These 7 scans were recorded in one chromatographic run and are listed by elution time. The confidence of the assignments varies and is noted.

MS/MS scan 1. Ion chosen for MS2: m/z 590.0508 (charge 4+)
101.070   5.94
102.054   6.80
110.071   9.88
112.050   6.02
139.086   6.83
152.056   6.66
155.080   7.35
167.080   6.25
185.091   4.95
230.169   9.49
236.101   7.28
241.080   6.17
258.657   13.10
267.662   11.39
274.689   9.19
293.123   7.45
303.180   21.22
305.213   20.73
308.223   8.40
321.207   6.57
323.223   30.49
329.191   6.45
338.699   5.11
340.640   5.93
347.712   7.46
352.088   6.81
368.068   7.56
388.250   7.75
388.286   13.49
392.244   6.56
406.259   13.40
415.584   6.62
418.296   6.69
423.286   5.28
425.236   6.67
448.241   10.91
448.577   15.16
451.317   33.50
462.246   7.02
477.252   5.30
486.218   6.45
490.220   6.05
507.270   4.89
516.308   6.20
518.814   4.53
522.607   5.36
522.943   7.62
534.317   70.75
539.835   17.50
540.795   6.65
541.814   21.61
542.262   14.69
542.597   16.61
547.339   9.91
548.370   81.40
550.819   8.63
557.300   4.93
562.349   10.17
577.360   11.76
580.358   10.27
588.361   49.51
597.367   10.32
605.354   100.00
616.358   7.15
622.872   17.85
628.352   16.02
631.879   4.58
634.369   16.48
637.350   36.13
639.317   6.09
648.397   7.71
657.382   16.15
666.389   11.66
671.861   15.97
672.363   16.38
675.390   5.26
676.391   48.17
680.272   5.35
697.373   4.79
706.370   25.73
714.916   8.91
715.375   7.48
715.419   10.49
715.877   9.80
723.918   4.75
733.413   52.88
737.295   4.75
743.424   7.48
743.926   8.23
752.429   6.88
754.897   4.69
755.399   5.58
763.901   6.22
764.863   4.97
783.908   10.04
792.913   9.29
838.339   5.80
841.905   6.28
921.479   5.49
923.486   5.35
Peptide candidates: {"[TMTpro]-TQAAGPSS[Phospho]PPRPPT[Phospho]PK[TMTpro]": "good", "[TMTpro]-TQAAGPS[Phospho]SPPRPPT[Phospho]PK[TMTpro]": "speculative"}
Precursor error: -4.1 ppm
Matched peaks, taking the likeliest candidate: 451.32 is y1; 548.37 is y2; 274.69 is y2²⁺; 923.49 is y5; 462.25 is y5²⁺; 637.35 is y8²⁺; 425.24 is y8³⁺; 542.26 is y11³⁺; 406.26 is b1; 534.32 is b2; 605.35 is b3; 676.39 is b4; 733.41 is b5; 539.84 is y7-H3PO4²⁺; 588.36 is y8-H3PO4²⁺; 671.86 is y9-H3PO4²⁺; 715.38 is y10-H3PO4²⁺; 763.90 is y11-H3PO4²⁺; 516.31 is b2-H2O; 577.36 is a3; 648.40 is a4; 155.08 is internal-GP; 167.08 is internal-PS-H2O; 185.09 is internal-PS; 352.09 is internal-PSS[Phospho]; 101.07 is Imm-Q; 305.21 is tag ion; 542.60 is y11³⁺ isotope; 672.36 is y9-H3PO4²⁺ isotope; 715.88 is y10-H3PO4²⁺ isotope

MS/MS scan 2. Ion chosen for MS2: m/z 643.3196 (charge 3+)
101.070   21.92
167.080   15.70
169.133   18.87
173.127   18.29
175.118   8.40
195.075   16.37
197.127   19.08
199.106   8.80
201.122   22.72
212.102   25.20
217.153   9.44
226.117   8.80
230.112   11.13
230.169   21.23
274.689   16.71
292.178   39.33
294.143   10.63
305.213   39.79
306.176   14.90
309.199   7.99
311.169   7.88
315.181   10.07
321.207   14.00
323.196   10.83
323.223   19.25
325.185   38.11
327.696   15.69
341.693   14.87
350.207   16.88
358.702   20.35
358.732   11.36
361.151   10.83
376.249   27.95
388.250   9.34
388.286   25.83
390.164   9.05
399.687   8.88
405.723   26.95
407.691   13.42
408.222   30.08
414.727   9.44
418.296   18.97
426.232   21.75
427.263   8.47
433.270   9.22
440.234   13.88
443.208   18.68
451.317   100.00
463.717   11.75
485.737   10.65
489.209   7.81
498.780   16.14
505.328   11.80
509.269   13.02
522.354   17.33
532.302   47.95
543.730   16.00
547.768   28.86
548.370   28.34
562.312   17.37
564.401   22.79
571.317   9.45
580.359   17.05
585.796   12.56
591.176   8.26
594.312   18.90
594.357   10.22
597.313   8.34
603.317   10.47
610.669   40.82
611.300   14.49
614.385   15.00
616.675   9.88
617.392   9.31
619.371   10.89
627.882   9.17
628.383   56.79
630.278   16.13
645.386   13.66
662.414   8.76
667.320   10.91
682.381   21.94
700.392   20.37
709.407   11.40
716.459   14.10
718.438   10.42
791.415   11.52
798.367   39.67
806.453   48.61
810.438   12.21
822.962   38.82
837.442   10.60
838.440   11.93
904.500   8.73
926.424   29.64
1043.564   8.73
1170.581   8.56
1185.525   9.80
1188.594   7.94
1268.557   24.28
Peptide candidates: {"[TMTpro]-ASS[Phospho]PAQC[Carbamidomethyl]VTPVQTVV": "good", "[TMTpro]-AS[Phospho]SPAQC[Carbamidomethyl]VTPVQTVV": "speculative"}
Precursor error: -4.0 ppm
Matched peaks, taking the likeliest candidate: 217.15 is y2; 376.25 is b1; 630.28 is b3; 798.37 is b5; 926.42 is b6; 1185.53 is b8; 532.30 is b3-H3PO4; 700.39 is b5-H3PO4; 1188.59 is b9-H3PO4; 1268.56 is b9-H2O; 101.07 is Imm-Q; 305.21 is tag ion

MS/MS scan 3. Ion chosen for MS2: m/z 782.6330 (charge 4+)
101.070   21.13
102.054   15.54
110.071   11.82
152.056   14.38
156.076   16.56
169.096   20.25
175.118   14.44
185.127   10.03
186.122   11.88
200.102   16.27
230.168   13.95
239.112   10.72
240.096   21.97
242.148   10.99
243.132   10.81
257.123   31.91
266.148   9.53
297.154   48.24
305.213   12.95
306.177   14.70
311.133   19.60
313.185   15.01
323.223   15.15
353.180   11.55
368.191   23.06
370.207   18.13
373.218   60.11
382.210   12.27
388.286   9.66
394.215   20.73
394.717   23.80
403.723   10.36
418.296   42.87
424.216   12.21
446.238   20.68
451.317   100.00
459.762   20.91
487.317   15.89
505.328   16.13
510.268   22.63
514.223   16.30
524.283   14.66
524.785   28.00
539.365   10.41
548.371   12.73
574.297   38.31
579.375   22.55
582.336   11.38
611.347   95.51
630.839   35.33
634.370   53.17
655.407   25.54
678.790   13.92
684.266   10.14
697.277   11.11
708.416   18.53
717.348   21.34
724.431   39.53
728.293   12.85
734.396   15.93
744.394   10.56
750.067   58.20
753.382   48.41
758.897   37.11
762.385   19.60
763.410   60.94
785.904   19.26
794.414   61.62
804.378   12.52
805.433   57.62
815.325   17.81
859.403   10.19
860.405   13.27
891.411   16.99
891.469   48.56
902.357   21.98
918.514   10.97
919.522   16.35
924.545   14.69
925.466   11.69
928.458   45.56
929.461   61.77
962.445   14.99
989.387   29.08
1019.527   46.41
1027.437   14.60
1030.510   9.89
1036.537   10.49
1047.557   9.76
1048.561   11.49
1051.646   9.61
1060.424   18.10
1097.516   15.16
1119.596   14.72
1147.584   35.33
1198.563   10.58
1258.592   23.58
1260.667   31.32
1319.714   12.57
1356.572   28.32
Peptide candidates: no peptide assigned

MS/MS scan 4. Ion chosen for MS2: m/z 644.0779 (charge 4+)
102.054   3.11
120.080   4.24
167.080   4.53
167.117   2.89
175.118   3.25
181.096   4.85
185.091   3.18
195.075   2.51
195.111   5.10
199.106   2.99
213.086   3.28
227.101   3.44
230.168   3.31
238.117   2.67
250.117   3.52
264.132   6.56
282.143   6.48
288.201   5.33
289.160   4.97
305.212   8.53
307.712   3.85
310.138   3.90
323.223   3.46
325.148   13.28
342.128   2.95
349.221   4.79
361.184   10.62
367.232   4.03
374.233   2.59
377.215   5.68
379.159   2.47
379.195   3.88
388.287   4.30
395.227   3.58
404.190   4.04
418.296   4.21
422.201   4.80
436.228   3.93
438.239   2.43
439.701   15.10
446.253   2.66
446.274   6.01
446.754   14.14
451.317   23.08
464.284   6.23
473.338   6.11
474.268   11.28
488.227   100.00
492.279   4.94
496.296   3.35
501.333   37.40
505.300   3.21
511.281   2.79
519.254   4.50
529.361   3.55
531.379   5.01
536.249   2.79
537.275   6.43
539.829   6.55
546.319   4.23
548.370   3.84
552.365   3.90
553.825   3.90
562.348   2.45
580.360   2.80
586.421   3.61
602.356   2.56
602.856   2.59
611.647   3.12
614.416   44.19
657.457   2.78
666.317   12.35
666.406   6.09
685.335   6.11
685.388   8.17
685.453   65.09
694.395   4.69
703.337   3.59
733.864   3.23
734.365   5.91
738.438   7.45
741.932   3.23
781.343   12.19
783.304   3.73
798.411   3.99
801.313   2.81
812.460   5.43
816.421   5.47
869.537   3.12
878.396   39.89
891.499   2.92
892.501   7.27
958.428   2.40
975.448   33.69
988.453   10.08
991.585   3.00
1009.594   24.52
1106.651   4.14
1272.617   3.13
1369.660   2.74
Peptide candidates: {"[TMTpro]-PVLAPSGT[Phospho]PPPSIPPDETFGGR": "good", "[TMTpro]-PVLAPS[Phospho]GTPPPSIPPDETFGGR": "speculative"}
Precursor error: -2.9 ppm
Matched peaks, taking the likeliest candidate: 175.12 is y1; 289.16 is y3; 436.23 is y4; 537.28 is y5; 666.32 is y6; 781.34 is y7; 878.40 is y8; 439.70 is y8²⁺; 975.45 is y9; 488.23 is y9²⁺; 1272.62 is y12; 1369.66 is y13; 685.34 is y13²⁺; 733.86 is y14²⁺; 501.33 is b2; 614.42 is b3; 685.45 is b4; 869.54 is b6; 325.15 is y6-NH3²⁺; 958.43 is y9-NH3; 1009.59 is b8-H3PO4; 1106.65 is b9-H3PO4; 473.34 is a2; 586.42 is a3; 657.46 is a4; 167.08 is internal-PS-H2O; 167.12 is internal-PP-CO; 185.09 is internal-PS; 195.11 is internal-PP; 213.09 is internal-PD; 264.13 is internal-PPS-H2O; 282.14 is internal-PPS; 310.14 is internal-PPD; 342.13 is internal-PDE; 379.20 is internal-PPPS; 395.23 is internal-PPSI; 492.28 is internal-PPPSI; 102.05 is Imm-E; 120.08 is Imm-F; 305.21 is tag ion

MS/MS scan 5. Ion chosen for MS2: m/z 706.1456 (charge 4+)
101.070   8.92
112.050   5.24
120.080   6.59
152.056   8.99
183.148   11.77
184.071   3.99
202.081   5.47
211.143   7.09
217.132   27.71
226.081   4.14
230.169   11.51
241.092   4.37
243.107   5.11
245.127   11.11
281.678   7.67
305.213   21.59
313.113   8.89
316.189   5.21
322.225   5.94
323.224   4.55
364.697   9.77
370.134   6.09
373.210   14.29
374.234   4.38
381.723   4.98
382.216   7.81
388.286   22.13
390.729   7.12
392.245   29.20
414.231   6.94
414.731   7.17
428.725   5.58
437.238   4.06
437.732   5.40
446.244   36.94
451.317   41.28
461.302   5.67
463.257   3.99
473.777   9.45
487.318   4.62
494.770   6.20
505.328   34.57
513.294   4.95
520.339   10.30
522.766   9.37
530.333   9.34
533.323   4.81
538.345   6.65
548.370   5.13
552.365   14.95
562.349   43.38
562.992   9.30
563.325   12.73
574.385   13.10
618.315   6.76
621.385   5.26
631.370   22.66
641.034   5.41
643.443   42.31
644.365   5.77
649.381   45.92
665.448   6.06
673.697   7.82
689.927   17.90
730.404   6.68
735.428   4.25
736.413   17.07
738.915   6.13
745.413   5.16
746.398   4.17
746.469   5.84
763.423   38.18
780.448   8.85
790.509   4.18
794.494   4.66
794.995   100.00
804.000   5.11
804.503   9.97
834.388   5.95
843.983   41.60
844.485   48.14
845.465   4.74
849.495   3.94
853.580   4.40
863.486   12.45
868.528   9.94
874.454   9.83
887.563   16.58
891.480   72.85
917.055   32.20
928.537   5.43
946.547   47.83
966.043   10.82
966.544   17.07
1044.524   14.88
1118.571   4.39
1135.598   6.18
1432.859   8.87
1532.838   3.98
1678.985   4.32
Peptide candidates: {"[TMTpro]-SIGSNQPFPIK[TMTpro]PLSES[Phospho]K[TMTpro]": "good", "[TMTpro]-SIGSNQPFPIK[TMTpro]PLS[Phospho]ESK[TMTpro]": "speculative"}
Precursor error: -2.7 ppm
Matched peaks, taking the likeliest candidate: 451.32 is y1; 618.32 is y2; 834.39 is y4; 1044.52 is y6; 522.77 is y6²⁺; 738.92 is y7²⁺; 843.98 is y9²⁺; 562.99 is y9³⁺; 966.04 is y11²⁺; 644.37 is y11³⁺; 392.25 is b1; 505.33 is b2; 562.35 is b3; 649.38 is b4; 763.42 is b5; 891.48 is b6; 1135.60 is b8; 520.34 is y2-H3PO4; 736.41 is y4-H3PO4; 849.50 is y5-H3PO4; 946.55 is y6-H3PO4; 473.78 is y6-H3PO4²⁺; 689.93 is y7-H3PO4²⁺; 730.40 is y7-NH3²⁺; 746.47 is y8-H3PO4²⁺; 795.00 is y9-H3PO4²⁺; 868.53 is y10-H3PO4²⁺; 917.06 is y11-H3PO4²⁺; 487.32 is b2-H2O; 631.37 is b4-H2O; 745.41 is b5-H2O; 746.40 is b5-NH3; 874.45 is b6-NH3; 1118.57 is b8-NH3; 621.39 is a4; 735.43 is a5; 863.49 is a6; 183.15 is internal-PI-CO; 184.07 is internal-SN-H2O; 202.08 is internal-SN; 211.14 is internal-PI; 217.13 is internal-PF-CO; 243.11 is internal-NQ; 245.13 is internal-PF; 643.44 is internal-PIK[TMTpro]; 790.51 is internal-FPIK[TMTpro]; 853.58 is internal-PIK[TMTpro]PL; 887.56 is internal-PFPIK[TMTpro]; 101.07 is Imm-Q; 120.08 is Imm-F; 305.21 is tag ion; 563.33 is y9³⁺ isotope; 844.49 is y9²⁺ isotope; 966.54 is y11²⁺ isotope

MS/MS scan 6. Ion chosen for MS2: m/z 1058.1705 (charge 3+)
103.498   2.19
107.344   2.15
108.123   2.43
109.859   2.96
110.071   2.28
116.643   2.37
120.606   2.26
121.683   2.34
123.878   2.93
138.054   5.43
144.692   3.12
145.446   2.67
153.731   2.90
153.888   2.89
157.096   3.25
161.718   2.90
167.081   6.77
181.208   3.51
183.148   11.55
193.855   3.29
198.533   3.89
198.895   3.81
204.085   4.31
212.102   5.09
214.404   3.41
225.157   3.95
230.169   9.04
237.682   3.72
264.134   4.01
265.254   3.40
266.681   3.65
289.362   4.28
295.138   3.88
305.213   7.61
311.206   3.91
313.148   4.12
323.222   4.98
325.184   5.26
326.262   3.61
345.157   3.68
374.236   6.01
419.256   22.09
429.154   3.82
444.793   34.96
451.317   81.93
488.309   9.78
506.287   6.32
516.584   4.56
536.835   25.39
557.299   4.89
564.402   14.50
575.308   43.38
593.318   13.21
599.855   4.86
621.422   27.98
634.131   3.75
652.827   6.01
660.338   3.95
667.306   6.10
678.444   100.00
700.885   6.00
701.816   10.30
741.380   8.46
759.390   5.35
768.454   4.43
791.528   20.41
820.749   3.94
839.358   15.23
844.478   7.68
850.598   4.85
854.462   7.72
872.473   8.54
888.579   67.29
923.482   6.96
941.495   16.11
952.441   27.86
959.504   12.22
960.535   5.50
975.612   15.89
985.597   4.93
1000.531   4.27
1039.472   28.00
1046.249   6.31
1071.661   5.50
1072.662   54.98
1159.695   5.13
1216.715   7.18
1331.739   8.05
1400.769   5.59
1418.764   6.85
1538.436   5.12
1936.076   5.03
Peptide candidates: {"[TMTpro]-NSS[Phospho]PSISPNTSFAS[Phospho]DGSPSPLGGIK[TMTpro]": "speculative", "[TMTpro]-NSS[Phospho]PSISPNTS[Phospho]FASDGSPSPLGGIK[TMTpro]": "speculative", "[TMTpro]-NSS[Phospho]PSISPNT[Phospho]SFASDGSPSPLGGIK[TMTpro]": "speculative", "[TMTpro]-NSS[Phospho]PSIS[Phospho]PNTSFASDGSPSPLGGIK[TMTpro]": "speculative"}
Matched peaks, taking the likeliest candidate: 451.32 is y1; 564.40 is y2; 621.42 is y3; 678.44 is y4; 791.53 is y5; 888.58 is y6; 444.79 is y6²⁺; 975.61 is y7; 488.31 is y7²⁺; 1072.66 is y8; 536.84 is y8²⁺; 1159.70 is y9; 1216.72 is y10; 1331.74 is y11; 419.26 is b1; 506.29 is b2; 599.86 is y10-H2O²⁺; 1400.77 is y12-H3PO4; 700.89 is y12-H3PO4²⁺; 575.31 is b3-H3PO4; 759.39 is b5-H3PO4; 839.36 is b5-H2O; 872.47 is b6-H3PO4; 952.44 is b6-H2O; 959.50 is b7-H3PO4; 1039.47 is b7-H2O; 212.10 is internal-PN; 295.14 is internal-PNT-H2O; 313.15 is internal-PNT; 325.18 is internal-PLGG; 305.21 is tag ion

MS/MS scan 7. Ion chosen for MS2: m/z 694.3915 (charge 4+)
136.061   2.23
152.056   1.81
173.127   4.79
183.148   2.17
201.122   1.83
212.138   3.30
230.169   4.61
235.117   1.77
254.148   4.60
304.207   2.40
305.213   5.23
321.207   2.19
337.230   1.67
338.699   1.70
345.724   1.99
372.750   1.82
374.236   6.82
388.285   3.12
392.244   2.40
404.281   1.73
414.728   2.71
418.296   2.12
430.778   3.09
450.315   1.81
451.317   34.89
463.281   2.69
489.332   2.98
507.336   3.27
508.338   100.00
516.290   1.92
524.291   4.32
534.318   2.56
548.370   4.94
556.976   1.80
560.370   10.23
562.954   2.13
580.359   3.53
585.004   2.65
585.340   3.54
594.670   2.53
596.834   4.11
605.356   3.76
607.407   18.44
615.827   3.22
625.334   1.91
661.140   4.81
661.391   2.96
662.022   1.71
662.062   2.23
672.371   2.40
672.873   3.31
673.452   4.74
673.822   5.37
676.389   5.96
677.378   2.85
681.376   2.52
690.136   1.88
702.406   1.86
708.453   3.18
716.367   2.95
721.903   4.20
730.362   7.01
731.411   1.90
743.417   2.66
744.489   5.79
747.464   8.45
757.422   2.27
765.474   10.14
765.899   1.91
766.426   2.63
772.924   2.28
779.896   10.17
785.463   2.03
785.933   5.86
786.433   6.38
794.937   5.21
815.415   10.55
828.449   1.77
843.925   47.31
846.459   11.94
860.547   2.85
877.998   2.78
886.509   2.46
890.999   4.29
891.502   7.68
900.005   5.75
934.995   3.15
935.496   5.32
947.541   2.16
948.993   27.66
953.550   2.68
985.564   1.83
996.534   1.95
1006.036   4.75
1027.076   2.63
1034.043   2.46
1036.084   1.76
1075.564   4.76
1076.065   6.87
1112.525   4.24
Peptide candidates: {"[TMTpro]-SAAAATS[Phospho]PAPHLVAGPLLGTVGK[TMTpro]": "good", "[TMTpro]-SAAAAT[Phospho]SPAPHLVAGPLLGTVGK[TMTpro]": "speculative"}
Precursor error: -0.7 ppm
Matched peaks, taking the likeliest candidate: 451.32 is y1; 508.34 is y2; 607.41 is y3; 304.21 is y3²⁺; 708.45 is y4; 765.47 is y5; 392.24 is b1; 463.28 is b2; 534.32 is b3; 605.36 is b4; 676.39 is b5; 1112.53 is b9; 673.82 is b11²⁺; 730.36 is b12²⁺; 779.90 is b13²⁺; 815.42 is b14²⁺; 843.93 is b15²⁺; 948.99 is b17²⁺; 1034.04 is b19²⁺; 345.72 is y4-H2O²⁺; 747.46 is y5-H2O; 374.24 is y5-H2O²⁺; 860.55 is y6-H2O; 430.78 is y6-H2O²⁺; 846.46 is b7-H3PO4; 681.38 is b12-H3PO4²⁺; 766.43 is b14-H3PO4²⁺; 794.94 is b15-H3PO4²⁺; 900.01 is b17-H3PO4²⁺; 996.53 is b18-H2O²⁺; 1075.56 is b20-H2O²⁺; 690.14 is precursor-NH3⁴⁺; 173.13 is internal-TV-CO; 201.12 is internal-TV; 235.12 is internal-PH; 516.29 is internal-PAPHL; 305.21 is tag ion; 1076.07 is b20-H2O²⁺ isotope

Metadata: Sample conditions: fraction: 1. Proteins were cut into peptides with trypsin. Fragmented by HCD.